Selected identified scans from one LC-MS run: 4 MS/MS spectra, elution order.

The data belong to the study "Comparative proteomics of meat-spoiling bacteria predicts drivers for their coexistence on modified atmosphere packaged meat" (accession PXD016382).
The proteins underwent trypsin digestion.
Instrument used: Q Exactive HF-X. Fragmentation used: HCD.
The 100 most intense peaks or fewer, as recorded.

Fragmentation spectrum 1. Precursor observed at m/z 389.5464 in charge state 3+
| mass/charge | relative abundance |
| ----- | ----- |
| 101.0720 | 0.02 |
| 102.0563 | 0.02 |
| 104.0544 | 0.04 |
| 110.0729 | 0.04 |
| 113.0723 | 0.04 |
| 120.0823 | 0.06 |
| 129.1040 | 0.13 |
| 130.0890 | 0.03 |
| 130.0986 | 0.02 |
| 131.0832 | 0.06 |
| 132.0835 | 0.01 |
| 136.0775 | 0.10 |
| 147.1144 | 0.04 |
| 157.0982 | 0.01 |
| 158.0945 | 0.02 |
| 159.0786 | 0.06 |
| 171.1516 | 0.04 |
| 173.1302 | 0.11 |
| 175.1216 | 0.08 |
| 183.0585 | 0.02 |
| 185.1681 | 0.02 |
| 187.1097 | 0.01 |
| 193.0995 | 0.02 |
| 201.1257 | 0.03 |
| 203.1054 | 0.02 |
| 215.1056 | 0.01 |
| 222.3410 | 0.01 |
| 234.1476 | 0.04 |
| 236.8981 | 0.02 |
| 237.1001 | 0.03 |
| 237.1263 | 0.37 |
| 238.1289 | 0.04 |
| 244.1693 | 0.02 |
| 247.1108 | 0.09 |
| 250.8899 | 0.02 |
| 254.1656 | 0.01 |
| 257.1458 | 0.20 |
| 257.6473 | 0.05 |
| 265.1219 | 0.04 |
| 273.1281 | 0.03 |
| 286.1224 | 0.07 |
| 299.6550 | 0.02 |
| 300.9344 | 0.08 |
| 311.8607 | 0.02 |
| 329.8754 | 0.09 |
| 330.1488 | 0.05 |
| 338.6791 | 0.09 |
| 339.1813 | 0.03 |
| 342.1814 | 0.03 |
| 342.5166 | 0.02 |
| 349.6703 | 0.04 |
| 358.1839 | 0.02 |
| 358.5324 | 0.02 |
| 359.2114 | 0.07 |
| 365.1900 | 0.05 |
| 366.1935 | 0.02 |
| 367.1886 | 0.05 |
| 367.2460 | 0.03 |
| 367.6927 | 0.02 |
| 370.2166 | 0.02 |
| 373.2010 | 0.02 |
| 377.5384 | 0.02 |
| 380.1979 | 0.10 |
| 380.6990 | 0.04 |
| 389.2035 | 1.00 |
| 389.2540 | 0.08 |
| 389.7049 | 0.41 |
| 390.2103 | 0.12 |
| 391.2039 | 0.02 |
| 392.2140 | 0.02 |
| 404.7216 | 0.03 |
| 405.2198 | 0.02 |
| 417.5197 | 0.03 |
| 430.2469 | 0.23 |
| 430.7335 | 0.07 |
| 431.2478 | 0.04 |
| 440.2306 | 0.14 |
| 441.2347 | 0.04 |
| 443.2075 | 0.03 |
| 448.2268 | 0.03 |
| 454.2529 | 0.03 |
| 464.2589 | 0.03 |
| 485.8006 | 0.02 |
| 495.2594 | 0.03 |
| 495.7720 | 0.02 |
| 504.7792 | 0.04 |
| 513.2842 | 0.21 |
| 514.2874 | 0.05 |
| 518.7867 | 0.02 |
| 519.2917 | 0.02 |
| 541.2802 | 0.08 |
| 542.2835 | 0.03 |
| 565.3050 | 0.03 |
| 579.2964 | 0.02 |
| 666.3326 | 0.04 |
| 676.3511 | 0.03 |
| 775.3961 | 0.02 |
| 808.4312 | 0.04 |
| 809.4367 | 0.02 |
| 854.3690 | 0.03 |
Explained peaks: 147.11 is y_1 +K, 234.15 is y_2 +S, 365.19 is y_3 +M, 464.26 is y_4 +V, 565.31 is y_5 +T, 808.43 is y_7 +DK, 404.72 is y_7++, 454.25 is y_8++ +V, 504.78 is y_9++ +T, 159.08 is b_2 +GT, 129.10 is y_1-H2O, 130.09 is y_1-NH3, 495.77 is y_9-H2O++, 131.08 is a_2, 104.05 is M immonium, 366.19 is y_3 iso1, 405.22 is y_7++ iso1, 809.44 is y_7 iso1
Candidates, best first: {"GTTVDKTVMSK": "highly likely, 90%"}
Modifications: none | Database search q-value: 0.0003 | Observed mass: 1165.617 Da | Order not fixed by the main ion series: G1-T2, D5-K6

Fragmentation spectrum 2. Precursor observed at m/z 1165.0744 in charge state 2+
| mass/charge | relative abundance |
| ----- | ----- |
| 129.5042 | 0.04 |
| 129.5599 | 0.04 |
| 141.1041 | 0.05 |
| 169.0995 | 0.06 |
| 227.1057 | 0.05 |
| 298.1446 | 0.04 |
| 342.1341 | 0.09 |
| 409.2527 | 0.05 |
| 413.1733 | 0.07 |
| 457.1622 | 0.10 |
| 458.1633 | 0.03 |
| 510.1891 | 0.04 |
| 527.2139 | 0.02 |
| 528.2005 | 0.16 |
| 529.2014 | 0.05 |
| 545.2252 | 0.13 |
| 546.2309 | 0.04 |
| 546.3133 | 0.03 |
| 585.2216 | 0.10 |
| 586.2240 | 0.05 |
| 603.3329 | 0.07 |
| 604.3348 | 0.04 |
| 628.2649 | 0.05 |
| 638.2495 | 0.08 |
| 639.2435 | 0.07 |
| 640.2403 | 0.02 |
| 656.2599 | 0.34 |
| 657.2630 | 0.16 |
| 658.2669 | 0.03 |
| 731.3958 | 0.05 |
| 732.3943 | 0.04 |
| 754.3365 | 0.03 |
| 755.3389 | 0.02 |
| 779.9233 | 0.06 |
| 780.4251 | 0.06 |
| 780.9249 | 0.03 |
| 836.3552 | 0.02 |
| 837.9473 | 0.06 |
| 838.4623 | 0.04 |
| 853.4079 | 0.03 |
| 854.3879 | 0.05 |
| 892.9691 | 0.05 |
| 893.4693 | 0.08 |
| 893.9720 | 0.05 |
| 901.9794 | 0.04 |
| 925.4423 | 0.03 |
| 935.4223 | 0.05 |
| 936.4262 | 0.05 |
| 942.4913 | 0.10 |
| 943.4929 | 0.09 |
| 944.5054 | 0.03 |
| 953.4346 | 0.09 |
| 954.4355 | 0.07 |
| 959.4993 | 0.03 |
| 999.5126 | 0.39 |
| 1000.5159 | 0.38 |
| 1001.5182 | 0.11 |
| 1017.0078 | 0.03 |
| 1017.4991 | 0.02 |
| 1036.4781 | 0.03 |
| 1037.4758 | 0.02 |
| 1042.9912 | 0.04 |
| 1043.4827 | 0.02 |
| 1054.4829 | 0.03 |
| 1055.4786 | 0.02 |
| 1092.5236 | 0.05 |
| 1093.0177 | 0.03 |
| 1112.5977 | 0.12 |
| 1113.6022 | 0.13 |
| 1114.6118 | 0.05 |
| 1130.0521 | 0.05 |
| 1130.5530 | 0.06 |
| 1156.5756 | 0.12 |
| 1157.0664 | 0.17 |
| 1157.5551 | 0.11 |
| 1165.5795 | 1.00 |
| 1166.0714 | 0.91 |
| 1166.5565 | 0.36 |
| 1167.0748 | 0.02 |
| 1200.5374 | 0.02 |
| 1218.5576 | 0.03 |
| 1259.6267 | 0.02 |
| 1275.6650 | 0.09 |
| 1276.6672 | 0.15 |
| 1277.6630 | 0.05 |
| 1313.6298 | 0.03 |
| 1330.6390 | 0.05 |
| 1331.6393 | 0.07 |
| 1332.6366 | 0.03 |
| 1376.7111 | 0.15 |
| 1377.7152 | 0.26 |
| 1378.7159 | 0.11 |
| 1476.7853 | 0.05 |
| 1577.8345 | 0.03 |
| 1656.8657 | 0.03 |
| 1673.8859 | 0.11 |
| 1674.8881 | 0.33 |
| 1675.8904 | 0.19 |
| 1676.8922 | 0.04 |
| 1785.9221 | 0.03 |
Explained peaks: 409.25 is y_3 +YVK, 546.31 is y_4 +H, 603.33 is y_5 +G, 731.40 is y_7 +GA, 942.49 is y_9 +PN, 999.51 is y_10 +G, 1112.60 is y_11 +I, 1275.67 is y_12 +Y, 1376.71 is y_13 +T, 1673.89 is y_16 +PTV, 169.10 is b_2 +AP, 298.14 is b_3 +E, 413.17 is b_4 +D, 528.20 is b_5 +D, 656.26 is b_6 +Q, 953.43 is b_9 +PTV, 1054.48 is b_10 +T, 1330.64 is b_12 +YI, 779.92 is y_15-H2O++, 1656.87 is y_16-NH3, 892.97 is y_17-NH3++, 510.19 is b_5-H2O, 638.25 is b_6-H2O, 836.36 is b_8-H2O, 935.42 is b_9-H2O, 1036.48 is b_10-H2O, 141.10 is a_2, 628.26 is a_6, 925.44 is a_9, 227.11 is int. PE, 342.13 is int. PED, 457.16 is int. PEDD, 585.22 is int. PEDDQ, 458.16 is int. PEDD iso1, 529.20 is b_5 iso1, 586.22 is int. PEDDQ iso1, 604.33 is y_5 iso1, 657.26 is b_6 iso1, 658.27 is b_6 iso2, 732.39 is y_7 iso1, 780.43 is y_15-H2O++ iso1, 780.92 is y_15-H2O++ iso2, 893.47 is y_17-NH3++ iso1, 893.97 is y_17-NH3++ iso2, 936.43 is b_9-H2O iso1, 943.49 is y_9 iso1, 954.44 is b_9 iso1, 1000.52 is y_10 iso1, 1001.52 is y_10 iso2, 1037.48 is b_10-H2O iso1, 1055.48 is b_10 iso1, 1113.60 is y_11 iso1, 1114.61 is y_11 iso2, 1331.64 is b_12 iso1, 1332.64 is b_12 iso2
Candidates, best first: {"APEDDQPTVTYIGPNGAGHYVK": "almost certain, 99%"}
Modifications: none | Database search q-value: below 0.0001 | Observed mass: 2328.134 Da | Order not fixed by the main ion series: A1-P2, P7-V9, P14-N15, G16-A17, Y20-K22

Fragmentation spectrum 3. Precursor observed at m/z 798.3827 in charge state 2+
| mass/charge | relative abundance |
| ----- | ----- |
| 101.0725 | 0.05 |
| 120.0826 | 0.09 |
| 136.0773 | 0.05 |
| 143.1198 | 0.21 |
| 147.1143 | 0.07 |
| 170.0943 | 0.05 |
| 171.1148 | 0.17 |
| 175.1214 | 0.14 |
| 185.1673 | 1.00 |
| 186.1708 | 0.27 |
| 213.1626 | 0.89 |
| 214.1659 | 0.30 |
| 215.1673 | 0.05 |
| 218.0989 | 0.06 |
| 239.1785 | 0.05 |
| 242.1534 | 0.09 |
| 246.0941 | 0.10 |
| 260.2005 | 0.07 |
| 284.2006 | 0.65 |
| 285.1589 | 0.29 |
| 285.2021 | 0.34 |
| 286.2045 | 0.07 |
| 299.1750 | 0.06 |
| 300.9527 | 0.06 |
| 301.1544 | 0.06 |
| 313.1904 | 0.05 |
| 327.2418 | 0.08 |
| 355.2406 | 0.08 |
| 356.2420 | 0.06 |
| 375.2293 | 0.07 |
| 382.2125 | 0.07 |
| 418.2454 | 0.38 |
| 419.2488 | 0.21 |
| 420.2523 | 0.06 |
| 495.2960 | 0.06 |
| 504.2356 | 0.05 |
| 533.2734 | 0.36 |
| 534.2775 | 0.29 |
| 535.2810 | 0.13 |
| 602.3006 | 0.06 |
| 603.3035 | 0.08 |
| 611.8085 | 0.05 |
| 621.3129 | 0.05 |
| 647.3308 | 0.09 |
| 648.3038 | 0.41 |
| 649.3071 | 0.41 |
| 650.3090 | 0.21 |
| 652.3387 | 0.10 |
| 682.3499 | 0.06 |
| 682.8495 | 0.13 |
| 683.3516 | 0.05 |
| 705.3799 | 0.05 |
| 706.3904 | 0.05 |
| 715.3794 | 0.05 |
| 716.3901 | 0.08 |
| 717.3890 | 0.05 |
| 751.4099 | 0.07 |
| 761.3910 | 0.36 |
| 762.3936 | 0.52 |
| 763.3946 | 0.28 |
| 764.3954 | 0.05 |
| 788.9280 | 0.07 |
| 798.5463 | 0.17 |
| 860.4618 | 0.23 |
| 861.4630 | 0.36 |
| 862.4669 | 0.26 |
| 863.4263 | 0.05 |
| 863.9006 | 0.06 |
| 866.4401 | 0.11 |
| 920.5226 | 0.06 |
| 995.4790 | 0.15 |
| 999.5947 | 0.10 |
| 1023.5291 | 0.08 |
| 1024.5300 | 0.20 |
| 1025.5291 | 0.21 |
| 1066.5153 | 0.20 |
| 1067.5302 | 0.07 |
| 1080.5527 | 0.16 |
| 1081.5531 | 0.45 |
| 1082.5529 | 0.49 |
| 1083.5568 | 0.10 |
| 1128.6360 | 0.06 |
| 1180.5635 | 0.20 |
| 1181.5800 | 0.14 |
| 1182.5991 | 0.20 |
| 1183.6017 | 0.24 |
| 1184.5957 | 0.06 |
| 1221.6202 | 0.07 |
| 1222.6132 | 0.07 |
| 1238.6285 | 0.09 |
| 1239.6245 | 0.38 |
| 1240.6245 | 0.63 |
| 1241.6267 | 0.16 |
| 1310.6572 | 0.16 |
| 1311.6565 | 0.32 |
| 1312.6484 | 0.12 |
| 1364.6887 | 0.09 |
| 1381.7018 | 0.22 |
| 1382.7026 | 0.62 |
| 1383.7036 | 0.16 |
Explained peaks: 147.11 is y_1 +K, 260.20 is y_2 +I, 375.23 is y_3 +D, 652.34 is y_5 +NY, 751.41 is y_6 +V, 866.44 is y_7 +D, 995.48 is y_8 +E, 1066.52 is y_9 +A, 1180.56 is y_10 +N, 171.11 is b_2 +GI, 285.16 is b_3 +N, 143.12 is a_2, 136.08 is Y immonium
Candidates, best first: {"GINMNAEDVNYDIK": "highly likely, 90%"}
Modifications: none | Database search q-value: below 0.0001 | Observed mass: 1594.751 Da | Order not fixed by the main ion series: G1-I2, N10-Y11

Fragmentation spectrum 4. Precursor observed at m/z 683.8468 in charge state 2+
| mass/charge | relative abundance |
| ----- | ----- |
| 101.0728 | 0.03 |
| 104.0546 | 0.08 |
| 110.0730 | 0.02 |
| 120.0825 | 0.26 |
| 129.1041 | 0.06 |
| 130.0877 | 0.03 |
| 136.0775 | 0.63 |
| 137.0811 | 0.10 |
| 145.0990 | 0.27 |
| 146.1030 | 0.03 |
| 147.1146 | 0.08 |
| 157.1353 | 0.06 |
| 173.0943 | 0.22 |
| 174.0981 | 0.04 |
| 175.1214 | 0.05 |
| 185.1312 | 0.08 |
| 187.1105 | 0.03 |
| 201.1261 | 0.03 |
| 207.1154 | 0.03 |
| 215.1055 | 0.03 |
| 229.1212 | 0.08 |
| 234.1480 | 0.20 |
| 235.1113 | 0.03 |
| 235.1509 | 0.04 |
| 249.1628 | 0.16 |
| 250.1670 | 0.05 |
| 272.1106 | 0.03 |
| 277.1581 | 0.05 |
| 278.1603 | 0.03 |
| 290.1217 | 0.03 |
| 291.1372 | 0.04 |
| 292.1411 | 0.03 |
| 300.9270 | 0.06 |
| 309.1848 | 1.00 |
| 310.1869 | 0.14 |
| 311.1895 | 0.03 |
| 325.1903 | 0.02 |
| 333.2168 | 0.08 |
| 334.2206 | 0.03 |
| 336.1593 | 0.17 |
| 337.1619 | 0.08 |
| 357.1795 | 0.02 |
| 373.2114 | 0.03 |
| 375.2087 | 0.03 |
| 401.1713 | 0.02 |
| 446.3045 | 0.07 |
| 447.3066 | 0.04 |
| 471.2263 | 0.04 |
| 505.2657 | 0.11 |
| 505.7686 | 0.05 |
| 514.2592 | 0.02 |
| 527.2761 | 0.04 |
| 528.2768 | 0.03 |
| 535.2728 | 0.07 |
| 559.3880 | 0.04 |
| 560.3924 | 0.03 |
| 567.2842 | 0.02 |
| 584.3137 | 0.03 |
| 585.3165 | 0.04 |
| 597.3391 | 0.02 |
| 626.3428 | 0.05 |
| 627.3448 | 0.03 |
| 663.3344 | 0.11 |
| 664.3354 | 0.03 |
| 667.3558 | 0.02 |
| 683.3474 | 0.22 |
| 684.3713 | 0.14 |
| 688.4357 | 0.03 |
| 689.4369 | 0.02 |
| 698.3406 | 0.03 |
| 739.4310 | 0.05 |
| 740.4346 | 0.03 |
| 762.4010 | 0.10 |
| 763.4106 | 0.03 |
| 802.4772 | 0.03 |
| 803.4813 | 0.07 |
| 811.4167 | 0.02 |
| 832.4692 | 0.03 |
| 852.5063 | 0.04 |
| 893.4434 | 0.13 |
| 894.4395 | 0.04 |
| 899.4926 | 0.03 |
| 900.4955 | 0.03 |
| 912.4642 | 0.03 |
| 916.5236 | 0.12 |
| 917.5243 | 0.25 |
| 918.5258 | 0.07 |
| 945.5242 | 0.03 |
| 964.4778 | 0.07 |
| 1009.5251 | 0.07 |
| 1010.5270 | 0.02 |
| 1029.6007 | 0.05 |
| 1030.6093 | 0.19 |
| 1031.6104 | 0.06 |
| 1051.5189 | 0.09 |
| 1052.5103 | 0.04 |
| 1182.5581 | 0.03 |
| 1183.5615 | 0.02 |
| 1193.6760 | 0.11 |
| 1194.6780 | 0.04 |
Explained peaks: 175.12 is y_1 +R, 535.27 is y_5, 663.33 is y_6 +Q, 762.40 is y_7 +V, 893.44 is y_8 +M, 964.48 is y_9 +A, 1051.52 is y_10 +S, 1182.56 is y_11 +M, 185.13 is b_2 +LA, 157.14 is a_2, 101.07 is Q immonium, 104.05 is M immonium, 664.34 is y_6 iso1, 763.41 is y_7 iso1, 894.44 is y_8 iso1, 1183.56 is y_11 iso1
Candidates, best first: {"LAMSAMVQGTAMR": "highly likely, 90%"}
Modifications: none | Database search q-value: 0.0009 | Observed mass: 1365.679 Da | Order not fixed by the main ion series: L1-A2, G9-M12
Probably mixed in: TAYLNNELLVSK (2+, m/z 682.89): 147.11 is y_1, 173.09 is b_2, 234.15 is y_2, 333.22 is y_3, 336.16 is b_3, 446.30 is y_4, 559.39 is y_5, 688.44 is y_6, 802.48 is y_7, 916.52 is y_8